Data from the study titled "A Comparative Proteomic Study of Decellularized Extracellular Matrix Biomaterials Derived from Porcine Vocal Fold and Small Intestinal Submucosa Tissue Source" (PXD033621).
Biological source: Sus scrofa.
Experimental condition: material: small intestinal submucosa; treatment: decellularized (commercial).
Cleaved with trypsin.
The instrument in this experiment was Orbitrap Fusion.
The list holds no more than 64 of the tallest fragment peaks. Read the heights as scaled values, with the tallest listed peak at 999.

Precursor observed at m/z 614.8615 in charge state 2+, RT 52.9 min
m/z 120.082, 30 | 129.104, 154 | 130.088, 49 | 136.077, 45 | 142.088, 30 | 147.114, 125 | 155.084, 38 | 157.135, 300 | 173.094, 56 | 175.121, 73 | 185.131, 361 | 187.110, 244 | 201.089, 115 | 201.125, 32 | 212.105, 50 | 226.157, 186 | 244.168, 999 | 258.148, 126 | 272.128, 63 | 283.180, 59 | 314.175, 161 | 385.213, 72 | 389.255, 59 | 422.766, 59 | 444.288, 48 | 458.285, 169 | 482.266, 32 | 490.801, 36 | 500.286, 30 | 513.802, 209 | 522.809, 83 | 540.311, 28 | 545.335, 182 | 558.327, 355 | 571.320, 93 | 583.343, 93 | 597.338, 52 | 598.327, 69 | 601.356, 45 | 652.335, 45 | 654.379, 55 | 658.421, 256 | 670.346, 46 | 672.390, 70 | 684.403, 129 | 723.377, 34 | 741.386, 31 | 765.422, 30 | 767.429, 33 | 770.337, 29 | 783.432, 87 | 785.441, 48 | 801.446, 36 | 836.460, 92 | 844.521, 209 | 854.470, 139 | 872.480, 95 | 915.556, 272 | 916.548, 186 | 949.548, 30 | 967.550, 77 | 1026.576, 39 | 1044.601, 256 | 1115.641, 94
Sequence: IAEAK[Carboxymethyl]LTSIPK
Confidence: 75%
Alternative assignments: none found
Neutral mass: 1227.708 Da
Explained peaks: 147.11 = y1, 244.17 = y2, 444.29 = y4, 545.34 = y5, 658.42 = y6, 844.52 = y7, 422.77 = y7++, 915.56 = y8, 458.29 = y8++, 1044.60 = y9, 522.81 = y9++, 1115.64 = y10, 558.33 = y10++, 185.13 = b2, 314.18 = b3, 385.21 = b4, 571.32 = b5, 684.40 = b6, 785.44 = b7, 872.48 = b8, 129.10 = y1-H2O, 130.09 = y1-NH3, 226.16 = y2-H2O, 513.80 = y9-H2O++, 767.43 = b7-H2O, 854.47 = b8-H2O, 967.55 = b9-H2O, 157.14 = a2, 173.09 = internal AE-CO, 201.09 = internal AE, 201.13 = internal SI, 258.15 = internal AK[Carboxymethyl], 272.13 = internal AEA